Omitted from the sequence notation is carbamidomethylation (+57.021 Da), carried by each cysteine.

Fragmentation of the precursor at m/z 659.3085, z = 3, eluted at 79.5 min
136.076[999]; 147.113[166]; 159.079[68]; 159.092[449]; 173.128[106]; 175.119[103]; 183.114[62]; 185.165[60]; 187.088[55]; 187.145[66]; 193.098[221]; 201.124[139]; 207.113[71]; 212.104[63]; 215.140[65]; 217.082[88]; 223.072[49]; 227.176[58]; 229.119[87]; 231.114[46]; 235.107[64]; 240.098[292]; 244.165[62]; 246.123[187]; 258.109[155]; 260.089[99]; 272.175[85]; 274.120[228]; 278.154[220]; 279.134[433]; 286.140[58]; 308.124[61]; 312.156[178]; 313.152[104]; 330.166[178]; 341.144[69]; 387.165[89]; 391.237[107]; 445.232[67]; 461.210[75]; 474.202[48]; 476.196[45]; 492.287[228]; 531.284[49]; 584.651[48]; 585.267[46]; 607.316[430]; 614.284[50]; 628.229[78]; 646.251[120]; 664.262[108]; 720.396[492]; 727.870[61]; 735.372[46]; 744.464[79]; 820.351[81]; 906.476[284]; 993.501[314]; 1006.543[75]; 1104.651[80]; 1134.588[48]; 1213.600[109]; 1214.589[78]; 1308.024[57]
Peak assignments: 136.076 immonium Y | 147.113 y1 | 159.092 immonium W | 187.145 int. TL-CO | 201.124 int. ID-CO | 207.113 int. FS-CO | 215.140 int. TL | 217.082 int. DT | 229.119 int. ID | 235.107 int. FS | 240.098 b2-H2O | 246.123 int. SW-CO | 258.109 b2 | 260.089 int. SDG | 274.120 int. SW | 278.154 y2 | 308.124 int. GYS | 312.156 int. IDT-H2O | 330.166 int. IDT | 387.165 b3-H2O | 391.237 y3 | 445.232 y7-NH3²⁺ | 461.210 int. DTLM | 474.202 b4-H2O | 492.287 y4 | 607.316 y5 | 646.251 b6-H2O | 664.262 b6 | 720.396 y6 | 820.351 b8 | 906.476 y7 | 993.501 y8 | 1213.600 y10
Likeliest peptide: EQFSDGVGYSWIDTLMK
Probability correct: 99%
Other candidates: n/a
Modified residues: none
Formula: C89H130N20O29S
Share of listed intensity explained: 71%
Bond coverage: 12 of 16
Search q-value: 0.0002
Measured neutral mass: 1974.904 Da

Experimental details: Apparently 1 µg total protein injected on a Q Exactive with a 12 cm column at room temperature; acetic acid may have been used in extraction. Enzyme used for proteolysis: trypsin. How were the ions fragmented? By HCD.